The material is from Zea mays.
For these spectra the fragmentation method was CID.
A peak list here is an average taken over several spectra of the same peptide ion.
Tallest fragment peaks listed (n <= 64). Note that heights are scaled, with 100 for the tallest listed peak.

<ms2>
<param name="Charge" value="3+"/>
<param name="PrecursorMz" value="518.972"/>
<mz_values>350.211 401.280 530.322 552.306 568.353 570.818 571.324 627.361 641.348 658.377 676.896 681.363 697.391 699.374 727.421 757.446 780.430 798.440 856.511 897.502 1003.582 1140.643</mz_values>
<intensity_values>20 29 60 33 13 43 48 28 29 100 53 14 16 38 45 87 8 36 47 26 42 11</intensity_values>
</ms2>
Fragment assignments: internal VLH 350.211; y3 401.280; y4 530.322; b5 552.306; y9²⁺ 570.818; y9²⁺+i 571.324; y10²⁺ 627.361; y5-NH3 641.348; y5 658.377; y11²⁺ 676.896; b6-H2O 681.363; b6 699.374; y12²⁺ 727.421; y6 757.446; b7-H2O 780.430; b7 798.440; y7 856.511; b8 897.502; y8 1003.582; y9 1140.643
Peptide call: TTVLHFVVQEIIR
Certainty: almost certain
Competing matches: nothing close
PTMs: none
Molecular formula: C72H119N19O19
Share of listed intensity explained: 97%